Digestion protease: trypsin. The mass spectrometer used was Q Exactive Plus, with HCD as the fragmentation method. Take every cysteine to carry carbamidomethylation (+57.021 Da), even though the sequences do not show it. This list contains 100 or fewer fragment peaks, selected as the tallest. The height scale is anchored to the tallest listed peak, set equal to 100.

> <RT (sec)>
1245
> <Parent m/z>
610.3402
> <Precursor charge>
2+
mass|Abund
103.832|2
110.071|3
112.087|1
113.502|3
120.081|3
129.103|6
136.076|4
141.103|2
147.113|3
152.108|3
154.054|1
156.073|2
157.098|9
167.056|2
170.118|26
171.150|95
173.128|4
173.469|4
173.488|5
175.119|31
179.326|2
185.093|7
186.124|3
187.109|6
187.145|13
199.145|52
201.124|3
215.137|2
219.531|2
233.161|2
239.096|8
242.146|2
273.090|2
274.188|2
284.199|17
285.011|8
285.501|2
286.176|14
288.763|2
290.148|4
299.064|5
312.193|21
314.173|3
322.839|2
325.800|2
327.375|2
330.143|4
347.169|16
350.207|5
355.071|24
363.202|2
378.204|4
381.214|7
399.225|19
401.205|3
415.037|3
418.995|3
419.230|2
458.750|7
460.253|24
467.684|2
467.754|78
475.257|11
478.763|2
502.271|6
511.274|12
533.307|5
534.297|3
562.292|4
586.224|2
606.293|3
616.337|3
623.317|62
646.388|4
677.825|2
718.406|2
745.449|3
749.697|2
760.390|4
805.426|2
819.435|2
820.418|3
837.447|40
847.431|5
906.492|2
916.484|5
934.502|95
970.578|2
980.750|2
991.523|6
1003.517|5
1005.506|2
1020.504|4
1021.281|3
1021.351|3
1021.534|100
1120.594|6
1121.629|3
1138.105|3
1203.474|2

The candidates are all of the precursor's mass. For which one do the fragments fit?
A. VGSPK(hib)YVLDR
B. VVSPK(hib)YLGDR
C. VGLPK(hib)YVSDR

B fits best. Series b and y, matched ions: 4 for A, 14 for B and 4 for C.

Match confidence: 0.90
Marked peaks: 112.087 (imm(R-17)) | 136.076 (imm(Y)) | 157.098 (int SP-28) | 171.150 (a2) | 175.119 (y1) | 185.093 (int SP) | 187.109 (int VS) | 199.145 (b2) | 284.199 (int PK(hib)-28) | 286.176 (b3) | 290.148 (y2) | 312.193 (int PK(hib)) | 330.143 (y3-17) | 347.169 (y3) | 350.207 (int K(hib)Y-28) | 378.204 (int K(hib)Y) | 381.214 (int SPK(hib)-18) | 399.225 (int SPK(hib)) | 419.230 (y6(2+)) | 458.750 (y7-18(2+)) | 460.253 (y4) | 467.754 (y7(2+)) | 475.257 (int PK(hib)Y) | 502.271 (y8-18(2+)) | 511.274 (y8(2+)) | 562.292 (int SPK(hib)Y) | 606.293 (y5-17) | 623.317 (y5) | 760.390 (int PK(hib)YLGD) | 819.435 (y6-18) | 820.418 (y6-17) | 837.447 (y6) | 916.484 (y7-18) | 934.502 (y7) | 1003.517 (y8-18) | 1021.534 (y8) | 1120.594 (y9)